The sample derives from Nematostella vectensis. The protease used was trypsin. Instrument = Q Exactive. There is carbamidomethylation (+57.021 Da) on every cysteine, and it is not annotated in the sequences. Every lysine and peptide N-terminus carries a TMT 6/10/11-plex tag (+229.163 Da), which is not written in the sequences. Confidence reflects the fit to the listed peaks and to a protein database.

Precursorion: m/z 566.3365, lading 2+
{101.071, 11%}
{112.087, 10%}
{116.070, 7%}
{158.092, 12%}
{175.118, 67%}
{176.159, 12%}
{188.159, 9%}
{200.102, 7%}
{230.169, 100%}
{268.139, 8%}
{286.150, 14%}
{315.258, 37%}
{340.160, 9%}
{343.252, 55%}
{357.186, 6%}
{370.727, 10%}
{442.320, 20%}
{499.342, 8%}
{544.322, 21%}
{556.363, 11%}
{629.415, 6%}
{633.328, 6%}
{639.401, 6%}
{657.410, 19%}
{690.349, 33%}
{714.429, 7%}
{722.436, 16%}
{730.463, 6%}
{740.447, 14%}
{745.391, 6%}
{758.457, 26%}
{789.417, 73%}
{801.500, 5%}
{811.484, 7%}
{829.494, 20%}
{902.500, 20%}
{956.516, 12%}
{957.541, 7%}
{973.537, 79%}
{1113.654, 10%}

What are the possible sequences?
IVGGTTAQR [0.99]

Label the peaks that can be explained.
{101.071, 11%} Imm-Q
{112.087, 10%} Imm-R-NH3
{116.070, 7%} ?
{158.092, 12%} y1-NH3
{175.118, 67%} y1
{176.159, 12%} ?
{188.159, 9%} ?
{200.102, 7%} internal-AQ
{230.169, 100%} cleaved tag
{268.139, 8%} ?
{286.150, 14%} y2-NH3
{315.258, 37%} a1
{340.160, 9%} ?
{343.252, 55%} b1
{357.186, 6%} y3-NH3
{370.727, 10%} ?
{442.320, 20%} b2
{499.342, 8%} b3
{544.322, 21%} ?
{556.363, 11%} b4
{629.415, 6%} a5
{633.328, 6%} y6
{639.401, 6%} b5-H2O
{657.410, 19%} b5
{690.349, 33%} y7
{714.429, 7%} ?
{722.436, 16%} ?
{730.463, 6%} a6
{740.447, 14%} b6-H2O
{745.391, 6%} ?
{758.457, 26%} b6
{789.417, 73%} y8
{801.500, 5%} a7
{811.484, 7%} b7-H2O
{829.494, 20%} b7
{902.500, 20%} ?
{956.516, 12%} ?
{957.541, 7%} ?
{973.537, 79%} ?
{1113.654, 10%} ?

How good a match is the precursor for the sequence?
With a calculated m/z of 566.3378, the error comes to -2.3 ppm.

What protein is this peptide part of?
Peptidase S1 domain-containing protein (NEMVEDRAFT_v1g124911, A7SNJ9), residues 3 to 11.

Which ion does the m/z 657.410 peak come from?
Peak m/z 657.410 -> b5: the first 5 residues (IVGGT), charge 1+.

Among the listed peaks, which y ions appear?
y1, y6, y7 and y8.